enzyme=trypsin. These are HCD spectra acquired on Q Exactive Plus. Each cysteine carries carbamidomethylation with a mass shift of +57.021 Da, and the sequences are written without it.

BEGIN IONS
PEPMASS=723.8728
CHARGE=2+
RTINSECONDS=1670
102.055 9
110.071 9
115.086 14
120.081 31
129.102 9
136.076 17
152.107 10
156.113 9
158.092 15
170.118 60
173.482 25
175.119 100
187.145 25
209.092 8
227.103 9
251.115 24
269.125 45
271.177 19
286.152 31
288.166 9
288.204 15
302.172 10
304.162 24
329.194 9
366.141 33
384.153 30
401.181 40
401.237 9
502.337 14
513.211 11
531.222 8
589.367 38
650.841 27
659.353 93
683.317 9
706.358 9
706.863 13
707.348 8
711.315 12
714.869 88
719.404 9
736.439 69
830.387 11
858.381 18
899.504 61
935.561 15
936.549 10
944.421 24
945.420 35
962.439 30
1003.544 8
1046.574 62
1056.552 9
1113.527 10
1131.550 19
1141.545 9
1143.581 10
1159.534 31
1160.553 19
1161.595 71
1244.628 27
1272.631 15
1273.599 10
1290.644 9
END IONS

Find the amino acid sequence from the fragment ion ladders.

The uncharged mass of the precursor at m/z 723.8728 (2+) is 1445.731 Da.

Reading the y ions from the C-terminus, with water plus a proton (19.018) as the start:
y1 175.119: +156.101 = R
y2 288.204: +113.085 = L/I
y 502.337: +214.133 = a gap (could be L/I + T, in either order)
y 589.367: +87.030 = S
y 736.439: +147.072 = F
y 899.504: +163.065 = Y
y 1046.574: +147.070 = F
y 1161.595: +115.021 = D
Mass difference, last y ion to MH+: 285.14 = a gap (could be E + R, or V + W, in either order)

b series, N-terminal end first, starting from the mass of a proton (1.007):
b2 286.152: +285.145 = a gap (could be E + R, or V + W, in either order)
b3 401.181: +115.029 = D
b5 711.315: +310.134 = a gap (could be F + Y, in either order)
b6 858.381: +147.066 = F
b7 945.420: +87.039 = S
b 1159.534: +214.114 = a gap (could be D + V, or L/I + T, in either order)
b 1272.631: +113.097 = L/I
(MH+ - H2O) less the final b ion: 156.10 = R

Putting the steps together: <285.145>DFYFS<214.114>LR. This is not a full sequence. L = Leu or Ile.

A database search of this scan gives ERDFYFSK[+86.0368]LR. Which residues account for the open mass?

285.145 Da is ER, whose residues add up to 285.144.
214.114 Da is K[+86.0368], whose residues add up to 214.132.
Whole peptide: calculated 1445.730 Da, measured 1445.731.

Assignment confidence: 90%
Annotation:
mz,ion
102.055,a1
120.081,imm(F)
136.076,imm(Y)
158.092,y1-NH3
175.119,y1
269.125,b2-NH3
271.177,y2-NH3
286.152,b2
288.204,y2
302.172,SK[+86.0368] internal
384.153,b3-NH3
401.181,b3
502.337,y3
531.222,b4-NH3
589.367,y4
650.841,y9-NH3++
659.353,y9++
683.317,a5
711.315,b5
714.869,prec-H2O++
719.404,y5-NH3
736.439,y5
830.387,a6
858.381,b6
899.504,y6
945.420,b7
1046.574,y7
1131.550,a8
1141.545,b8-H2O
1143.581,y8-H2O
1159.534,b8
1161.595,y8
1244.628,a9
1272.631,b9